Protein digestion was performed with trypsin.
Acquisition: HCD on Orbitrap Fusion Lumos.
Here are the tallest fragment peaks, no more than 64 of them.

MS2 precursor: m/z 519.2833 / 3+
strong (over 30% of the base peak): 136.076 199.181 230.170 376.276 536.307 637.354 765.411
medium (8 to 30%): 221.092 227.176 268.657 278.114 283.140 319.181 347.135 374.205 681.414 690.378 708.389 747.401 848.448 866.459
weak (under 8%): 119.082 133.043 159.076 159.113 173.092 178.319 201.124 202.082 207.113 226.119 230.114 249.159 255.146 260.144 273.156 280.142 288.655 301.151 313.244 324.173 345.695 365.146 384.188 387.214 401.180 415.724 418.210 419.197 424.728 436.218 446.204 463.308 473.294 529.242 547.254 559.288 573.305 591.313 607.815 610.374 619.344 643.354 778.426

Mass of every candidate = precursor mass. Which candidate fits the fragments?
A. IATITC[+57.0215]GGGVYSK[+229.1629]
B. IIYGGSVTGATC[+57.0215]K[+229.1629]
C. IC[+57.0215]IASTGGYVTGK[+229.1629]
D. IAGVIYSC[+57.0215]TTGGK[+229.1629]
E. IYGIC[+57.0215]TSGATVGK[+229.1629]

Answer: B (IIYGGSVTGATC[+57.0215]K[+229.1629]).

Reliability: near certain, 99%
Ions assigned: immonium C(cam) = 133.04, immonium Y = 136.08, int. TG = 159.08, int. AT = 173.09, a2 = 199.18, int. VT = 201.12, int. GGS = 202.08, int. YG = 221.09, b2 = 227.18, int. TGA = 230.11, cleaved tag = 230.17, y2-17(2+) = 260.14, y2(2+) = 268.66, int. YGG = 278.11, int. GGSV = 301.15, y3(2+) = 319.18, y4-18(2+) = 345.70, int. YGGS = 365.15, y5-18(2+) = 374.21, y1 = 376.28, y6-18(2+) = 424.73, y2 = 536.31, b6-18 = 573.31, b6 = 591.31, y3-18 = 619.34, y3 = 637.35, b7 = 690.38, y4 = 708.39, y5-18 = 747.40, y5 = 765.41, prec(2+) = 778.43, b9 = 848.45, y6 = 866.46